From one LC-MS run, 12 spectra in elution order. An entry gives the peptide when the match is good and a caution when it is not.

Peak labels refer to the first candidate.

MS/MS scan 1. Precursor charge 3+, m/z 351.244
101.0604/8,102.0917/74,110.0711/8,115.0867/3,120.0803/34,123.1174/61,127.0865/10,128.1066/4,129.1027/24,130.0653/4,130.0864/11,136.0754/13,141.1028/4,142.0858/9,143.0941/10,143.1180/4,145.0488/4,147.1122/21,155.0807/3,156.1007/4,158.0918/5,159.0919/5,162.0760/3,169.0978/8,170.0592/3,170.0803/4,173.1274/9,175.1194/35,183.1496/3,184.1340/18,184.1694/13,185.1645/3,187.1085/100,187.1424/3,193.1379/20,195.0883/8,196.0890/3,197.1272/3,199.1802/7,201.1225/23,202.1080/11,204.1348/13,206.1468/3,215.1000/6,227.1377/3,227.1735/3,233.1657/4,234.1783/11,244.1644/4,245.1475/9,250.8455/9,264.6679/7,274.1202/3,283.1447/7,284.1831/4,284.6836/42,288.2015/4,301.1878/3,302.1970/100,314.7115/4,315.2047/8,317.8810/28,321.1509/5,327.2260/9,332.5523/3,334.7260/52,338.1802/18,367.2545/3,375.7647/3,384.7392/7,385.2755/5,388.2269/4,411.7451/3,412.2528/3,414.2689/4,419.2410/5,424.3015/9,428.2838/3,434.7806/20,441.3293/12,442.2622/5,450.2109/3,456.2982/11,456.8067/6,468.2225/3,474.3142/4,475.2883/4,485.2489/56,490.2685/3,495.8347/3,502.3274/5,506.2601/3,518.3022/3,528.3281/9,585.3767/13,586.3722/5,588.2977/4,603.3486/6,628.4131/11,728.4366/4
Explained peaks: none made
Likeliest peptide: none found

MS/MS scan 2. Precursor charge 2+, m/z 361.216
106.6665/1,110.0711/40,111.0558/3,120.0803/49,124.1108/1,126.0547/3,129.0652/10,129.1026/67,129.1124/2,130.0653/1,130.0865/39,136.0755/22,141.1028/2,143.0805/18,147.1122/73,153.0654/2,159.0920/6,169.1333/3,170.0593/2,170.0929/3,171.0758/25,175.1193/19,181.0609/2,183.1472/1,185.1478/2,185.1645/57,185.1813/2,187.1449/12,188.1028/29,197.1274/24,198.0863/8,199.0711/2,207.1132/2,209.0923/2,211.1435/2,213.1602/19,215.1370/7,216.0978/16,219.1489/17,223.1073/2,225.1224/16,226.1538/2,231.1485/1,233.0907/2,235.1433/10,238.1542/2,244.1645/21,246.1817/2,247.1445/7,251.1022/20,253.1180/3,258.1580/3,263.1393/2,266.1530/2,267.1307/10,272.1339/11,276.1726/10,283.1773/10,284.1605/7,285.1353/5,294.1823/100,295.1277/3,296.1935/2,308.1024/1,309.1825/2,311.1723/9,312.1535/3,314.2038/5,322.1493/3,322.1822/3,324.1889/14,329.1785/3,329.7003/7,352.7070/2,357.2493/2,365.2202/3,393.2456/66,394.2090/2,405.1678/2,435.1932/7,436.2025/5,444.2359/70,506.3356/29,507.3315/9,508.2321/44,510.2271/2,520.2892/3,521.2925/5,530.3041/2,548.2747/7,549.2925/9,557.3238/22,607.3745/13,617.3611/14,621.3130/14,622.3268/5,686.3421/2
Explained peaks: none made
Likeliest peptide: no confident match

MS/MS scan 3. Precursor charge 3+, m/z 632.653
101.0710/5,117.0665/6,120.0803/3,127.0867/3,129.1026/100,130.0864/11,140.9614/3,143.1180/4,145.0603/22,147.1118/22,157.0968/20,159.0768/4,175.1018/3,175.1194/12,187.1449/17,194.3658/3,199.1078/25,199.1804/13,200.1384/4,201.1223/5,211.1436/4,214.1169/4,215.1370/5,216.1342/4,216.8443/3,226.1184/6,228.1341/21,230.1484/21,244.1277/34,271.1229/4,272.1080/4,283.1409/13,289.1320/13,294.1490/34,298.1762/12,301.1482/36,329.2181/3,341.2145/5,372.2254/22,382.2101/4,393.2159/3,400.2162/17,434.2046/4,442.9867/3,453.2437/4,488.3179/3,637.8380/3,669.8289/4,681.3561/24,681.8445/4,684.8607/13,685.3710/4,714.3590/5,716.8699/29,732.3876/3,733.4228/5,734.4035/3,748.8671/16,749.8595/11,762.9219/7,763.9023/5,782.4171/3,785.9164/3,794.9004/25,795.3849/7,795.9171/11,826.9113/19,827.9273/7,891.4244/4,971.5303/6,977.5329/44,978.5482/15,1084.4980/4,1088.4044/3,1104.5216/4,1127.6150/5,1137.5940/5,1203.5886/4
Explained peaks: none made
Likeliest peptide: unknown

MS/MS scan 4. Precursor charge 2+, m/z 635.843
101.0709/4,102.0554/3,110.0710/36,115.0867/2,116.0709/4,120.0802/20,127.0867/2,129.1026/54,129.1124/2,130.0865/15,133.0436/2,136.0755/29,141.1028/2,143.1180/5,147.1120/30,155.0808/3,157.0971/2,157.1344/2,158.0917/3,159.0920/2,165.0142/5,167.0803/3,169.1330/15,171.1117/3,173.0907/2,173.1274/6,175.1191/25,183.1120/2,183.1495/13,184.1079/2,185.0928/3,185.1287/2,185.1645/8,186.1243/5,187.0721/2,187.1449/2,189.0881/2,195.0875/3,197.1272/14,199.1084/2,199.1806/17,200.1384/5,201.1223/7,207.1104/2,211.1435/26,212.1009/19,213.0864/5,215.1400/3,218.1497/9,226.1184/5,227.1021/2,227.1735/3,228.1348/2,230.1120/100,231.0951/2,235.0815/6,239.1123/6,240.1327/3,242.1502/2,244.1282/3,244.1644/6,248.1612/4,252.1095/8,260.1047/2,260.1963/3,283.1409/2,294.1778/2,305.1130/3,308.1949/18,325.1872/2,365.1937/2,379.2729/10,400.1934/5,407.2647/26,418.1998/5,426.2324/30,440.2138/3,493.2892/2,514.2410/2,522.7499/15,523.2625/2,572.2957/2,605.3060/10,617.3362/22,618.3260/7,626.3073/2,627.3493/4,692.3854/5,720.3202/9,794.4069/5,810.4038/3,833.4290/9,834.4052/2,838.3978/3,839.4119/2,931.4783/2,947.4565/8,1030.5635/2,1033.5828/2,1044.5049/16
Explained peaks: none made
Likeliest peptide: none found

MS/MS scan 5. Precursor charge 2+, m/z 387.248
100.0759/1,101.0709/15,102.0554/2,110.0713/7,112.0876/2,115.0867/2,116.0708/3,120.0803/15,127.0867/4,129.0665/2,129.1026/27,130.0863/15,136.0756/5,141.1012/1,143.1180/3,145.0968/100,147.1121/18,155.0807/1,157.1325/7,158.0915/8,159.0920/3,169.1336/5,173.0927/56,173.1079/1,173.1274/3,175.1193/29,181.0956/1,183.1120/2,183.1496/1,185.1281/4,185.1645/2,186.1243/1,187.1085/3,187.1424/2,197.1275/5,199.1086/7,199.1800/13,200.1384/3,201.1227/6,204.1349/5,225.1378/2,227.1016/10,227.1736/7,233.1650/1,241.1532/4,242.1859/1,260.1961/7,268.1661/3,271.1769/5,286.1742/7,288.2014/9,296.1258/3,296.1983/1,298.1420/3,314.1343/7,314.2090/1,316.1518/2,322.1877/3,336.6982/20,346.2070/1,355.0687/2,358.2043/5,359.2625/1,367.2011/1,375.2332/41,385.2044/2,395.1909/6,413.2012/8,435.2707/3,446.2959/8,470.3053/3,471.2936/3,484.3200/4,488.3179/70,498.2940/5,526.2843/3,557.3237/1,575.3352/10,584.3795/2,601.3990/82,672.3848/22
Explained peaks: 175.1193 y1 +R; 288.2014 y2 +L; 375.2332 y3 +S; 488.3179 y4 +L; 601.3990 y5 +L; 173.0927 b2 +TA; 286.1742 b3 +L; 158.0915 y1-NH3; 271.1769 y2-NH3; 358.2043 y3-NH3; 470.3053 y4-H2O; 471.2936 y4-NH3; 584.3795 y5-NH3; 155.0807 b2-H2O; 268.1661 b3-H2O; 145.0968 a2; 157.1325 internal-AL-CO; 173.1274 internal-LS-CO; 183.1120 internal-LS-H2O; 185.1281 internal-AL; 199.1800 internal-LL-CO; 201.1227 internal-LS; 227.1736 internal-LL; 112.0876 imm R-NH3
Likeliest peptide: TALLSLR (very likely)
Matched intensity: 60%
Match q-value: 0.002

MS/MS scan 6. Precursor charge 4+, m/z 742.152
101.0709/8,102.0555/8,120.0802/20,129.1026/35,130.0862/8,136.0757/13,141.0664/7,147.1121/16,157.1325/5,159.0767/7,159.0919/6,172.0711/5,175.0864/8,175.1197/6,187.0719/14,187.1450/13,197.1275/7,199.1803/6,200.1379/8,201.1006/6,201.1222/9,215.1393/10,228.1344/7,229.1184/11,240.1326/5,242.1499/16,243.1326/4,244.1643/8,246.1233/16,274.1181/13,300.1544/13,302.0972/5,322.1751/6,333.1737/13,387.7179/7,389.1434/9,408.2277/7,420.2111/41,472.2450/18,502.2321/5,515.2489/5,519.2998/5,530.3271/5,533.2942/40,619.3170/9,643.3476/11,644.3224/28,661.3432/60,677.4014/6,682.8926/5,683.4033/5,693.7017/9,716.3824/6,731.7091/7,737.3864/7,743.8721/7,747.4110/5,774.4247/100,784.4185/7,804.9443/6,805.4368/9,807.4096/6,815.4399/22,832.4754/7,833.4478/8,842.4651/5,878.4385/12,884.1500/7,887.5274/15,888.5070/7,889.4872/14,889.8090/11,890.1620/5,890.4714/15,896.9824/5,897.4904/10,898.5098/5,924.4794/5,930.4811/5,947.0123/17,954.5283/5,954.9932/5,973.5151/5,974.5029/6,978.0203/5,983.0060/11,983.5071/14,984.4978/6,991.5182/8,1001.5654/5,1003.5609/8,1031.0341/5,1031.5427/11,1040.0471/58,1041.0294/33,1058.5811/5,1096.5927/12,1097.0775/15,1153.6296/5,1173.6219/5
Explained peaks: none made
Likeliest peptide: unassigned

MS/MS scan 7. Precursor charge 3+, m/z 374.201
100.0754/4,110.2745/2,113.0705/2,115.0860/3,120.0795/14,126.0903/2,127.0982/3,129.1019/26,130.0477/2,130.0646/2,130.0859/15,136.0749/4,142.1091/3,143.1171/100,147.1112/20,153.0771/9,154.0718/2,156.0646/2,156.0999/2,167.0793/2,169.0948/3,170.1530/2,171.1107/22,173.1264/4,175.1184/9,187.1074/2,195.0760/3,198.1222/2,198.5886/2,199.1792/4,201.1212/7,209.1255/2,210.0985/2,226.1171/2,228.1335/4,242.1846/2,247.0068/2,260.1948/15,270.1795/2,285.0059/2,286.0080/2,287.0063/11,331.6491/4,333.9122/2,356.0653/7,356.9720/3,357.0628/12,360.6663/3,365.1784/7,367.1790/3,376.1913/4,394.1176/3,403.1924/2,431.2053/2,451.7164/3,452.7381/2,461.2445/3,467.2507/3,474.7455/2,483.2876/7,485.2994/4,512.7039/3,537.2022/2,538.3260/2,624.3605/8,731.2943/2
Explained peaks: none made
Likeliest peptide: unassigned

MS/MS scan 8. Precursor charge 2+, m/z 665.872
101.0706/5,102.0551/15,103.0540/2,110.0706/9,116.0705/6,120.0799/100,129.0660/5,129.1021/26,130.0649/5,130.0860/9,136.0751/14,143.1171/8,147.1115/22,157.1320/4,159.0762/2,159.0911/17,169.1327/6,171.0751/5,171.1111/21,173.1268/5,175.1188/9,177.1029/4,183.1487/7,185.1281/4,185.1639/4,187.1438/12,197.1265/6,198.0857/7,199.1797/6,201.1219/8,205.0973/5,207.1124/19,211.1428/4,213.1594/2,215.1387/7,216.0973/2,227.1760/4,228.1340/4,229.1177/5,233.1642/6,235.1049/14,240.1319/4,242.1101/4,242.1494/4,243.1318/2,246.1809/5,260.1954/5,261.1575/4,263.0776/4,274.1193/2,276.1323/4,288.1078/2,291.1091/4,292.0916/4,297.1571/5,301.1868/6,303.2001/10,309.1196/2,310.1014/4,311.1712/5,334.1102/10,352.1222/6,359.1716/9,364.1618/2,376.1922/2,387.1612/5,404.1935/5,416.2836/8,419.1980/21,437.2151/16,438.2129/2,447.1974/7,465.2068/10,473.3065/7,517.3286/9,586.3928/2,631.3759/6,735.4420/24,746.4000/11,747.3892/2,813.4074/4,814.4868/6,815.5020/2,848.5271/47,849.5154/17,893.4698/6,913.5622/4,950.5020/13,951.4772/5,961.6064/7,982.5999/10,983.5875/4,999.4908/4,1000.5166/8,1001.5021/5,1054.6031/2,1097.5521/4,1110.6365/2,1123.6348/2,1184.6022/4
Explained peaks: none made
Likeliest peptide: not identified

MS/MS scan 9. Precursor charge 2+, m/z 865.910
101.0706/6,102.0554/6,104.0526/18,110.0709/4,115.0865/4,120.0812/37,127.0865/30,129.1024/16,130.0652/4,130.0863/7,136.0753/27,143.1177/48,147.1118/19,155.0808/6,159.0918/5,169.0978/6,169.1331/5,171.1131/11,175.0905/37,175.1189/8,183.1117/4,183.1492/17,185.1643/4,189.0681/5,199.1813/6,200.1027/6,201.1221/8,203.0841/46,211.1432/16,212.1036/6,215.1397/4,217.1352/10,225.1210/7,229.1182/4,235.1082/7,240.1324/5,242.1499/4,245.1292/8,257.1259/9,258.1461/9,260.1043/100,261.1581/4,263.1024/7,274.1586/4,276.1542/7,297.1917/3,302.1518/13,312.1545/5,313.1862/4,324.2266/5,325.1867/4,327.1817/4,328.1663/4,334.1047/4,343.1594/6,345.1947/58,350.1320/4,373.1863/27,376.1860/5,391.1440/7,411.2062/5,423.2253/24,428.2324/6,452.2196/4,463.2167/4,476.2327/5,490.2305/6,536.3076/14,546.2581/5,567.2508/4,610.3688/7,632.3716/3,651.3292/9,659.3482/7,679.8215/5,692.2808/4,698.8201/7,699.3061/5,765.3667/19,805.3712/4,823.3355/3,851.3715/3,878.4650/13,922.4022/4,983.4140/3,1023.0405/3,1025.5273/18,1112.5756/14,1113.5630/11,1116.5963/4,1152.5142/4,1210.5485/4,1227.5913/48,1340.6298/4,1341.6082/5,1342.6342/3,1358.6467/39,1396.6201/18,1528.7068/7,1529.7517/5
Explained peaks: none made
Likeliest peptide: unidentified

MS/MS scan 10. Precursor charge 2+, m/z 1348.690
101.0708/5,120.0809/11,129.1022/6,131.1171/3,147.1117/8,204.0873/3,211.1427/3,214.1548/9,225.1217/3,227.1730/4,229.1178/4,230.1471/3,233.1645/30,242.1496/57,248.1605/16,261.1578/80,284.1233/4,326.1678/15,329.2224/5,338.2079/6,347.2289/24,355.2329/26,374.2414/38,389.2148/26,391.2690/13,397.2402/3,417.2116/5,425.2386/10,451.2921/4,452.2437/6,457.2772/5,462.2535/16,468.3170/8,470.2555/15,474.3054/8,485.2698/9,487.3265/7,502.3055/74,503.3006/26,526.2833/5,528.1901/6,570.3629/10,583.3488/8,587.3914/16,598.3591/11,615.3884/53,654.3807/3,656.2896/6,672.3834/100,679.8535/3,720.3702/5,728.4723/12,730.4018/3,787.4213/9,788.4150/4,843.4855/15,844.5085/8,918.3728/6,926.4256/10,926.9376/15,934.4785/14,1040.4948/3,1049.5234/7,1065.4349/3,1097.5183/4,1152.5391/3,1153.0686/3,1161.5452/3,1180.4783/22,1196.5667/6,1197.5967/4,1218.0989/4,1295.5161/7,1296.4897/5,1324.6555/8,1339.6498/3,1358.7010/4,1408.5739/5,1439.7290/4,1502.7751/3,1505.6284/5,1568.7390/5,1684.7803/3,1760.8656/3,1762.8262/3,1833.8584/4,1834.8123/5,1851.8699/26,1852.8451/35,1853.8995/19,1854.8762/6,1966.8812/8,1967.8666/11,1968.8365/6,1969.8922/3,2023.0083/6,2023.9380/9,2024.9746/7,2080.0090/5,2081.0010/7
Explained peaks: none made
Likeliest peptide: unknown

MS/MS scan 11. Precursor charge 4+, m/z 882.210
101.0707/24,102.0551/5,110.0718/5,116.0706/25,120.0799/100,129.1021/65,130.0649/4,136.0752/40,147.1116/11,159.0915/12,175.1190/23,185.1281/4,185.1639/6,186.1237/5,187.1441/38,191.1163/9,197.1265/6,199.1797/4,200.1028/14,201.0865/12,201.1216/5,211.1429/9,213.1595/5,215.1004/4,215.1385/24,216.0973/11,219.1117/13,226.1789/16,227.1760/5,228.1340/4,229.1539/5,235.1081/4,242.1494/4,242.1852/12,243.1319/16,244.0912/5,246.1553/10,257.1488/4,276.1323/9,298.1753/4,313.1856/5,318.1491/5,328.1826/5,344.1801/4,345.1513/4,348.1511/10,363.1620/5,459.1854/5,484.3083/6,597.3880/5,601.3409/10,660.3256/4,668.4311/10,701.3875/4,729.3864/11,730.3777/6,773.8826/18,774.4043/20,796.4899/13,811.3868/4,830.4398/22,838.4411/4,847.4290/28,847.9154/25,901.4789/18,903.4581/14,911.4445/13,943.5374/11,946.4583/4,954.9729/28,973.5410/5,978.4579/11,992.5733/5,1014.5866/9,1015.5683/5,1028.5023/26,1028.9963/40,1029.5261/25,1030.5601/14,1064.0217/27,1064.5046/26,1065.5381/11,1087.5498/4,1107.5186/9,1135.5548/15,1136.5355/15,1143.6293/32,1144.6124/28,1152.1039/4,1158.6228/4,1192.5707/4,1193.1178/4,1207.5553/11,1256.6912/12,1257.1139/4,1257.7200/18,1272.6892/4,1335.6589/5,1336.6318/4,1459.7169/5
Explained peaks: none made
Likeliest peptide: none found

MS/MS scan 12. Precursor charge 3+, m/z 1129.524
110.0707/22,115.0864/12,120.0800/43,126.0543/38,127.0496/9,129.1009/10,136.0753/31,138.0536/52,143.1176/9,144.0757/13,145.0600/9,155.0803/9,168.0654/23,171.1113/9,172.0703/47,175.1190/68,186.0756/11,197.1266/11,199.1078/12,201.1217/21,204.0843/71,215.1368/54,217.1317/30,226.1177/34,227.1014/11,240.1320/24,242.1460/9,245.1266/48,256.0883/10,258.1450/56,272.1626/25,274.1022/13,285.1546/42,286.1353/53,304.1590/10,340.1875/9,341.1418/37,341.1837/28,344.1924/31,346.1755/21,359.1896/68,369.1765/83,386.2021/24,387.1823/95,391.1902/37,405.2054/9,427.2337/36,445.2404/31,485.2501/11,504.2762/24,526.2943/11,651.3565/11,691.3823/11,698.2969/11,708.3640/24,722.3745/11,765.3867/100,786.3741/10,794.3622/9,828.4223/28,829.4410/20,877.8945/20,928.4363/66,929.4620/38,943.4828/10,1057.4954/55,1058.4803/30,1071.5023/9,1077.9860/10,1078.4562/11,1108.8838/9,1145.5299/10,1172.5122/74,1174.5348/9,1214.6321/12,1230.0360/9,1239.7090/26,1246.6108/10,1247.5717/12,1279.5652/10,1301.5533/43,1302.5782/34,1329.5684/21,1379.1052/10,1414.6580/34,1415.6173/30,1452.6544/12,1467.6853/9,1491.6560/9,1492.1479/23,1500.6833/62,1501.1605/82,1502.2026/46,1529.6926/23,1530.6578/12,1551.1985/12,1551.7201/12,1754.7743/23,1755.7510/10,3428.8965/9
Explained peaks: none made
Likeliest peptide: unknown

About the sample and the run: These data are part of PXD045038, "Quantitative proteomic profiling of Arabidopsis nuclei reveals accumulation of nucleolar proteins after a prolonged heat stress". The sample was sourced from Arabidopsis thaliana. Conditions of this sample: strain: Col-0; material: seedling nuclei; time: 15-day-old seedlings; medium: MS medium with 1% sucrose; extract: nuclear protein extract. The protease here was trypsin. Spectrometer: Q Exactive Plus.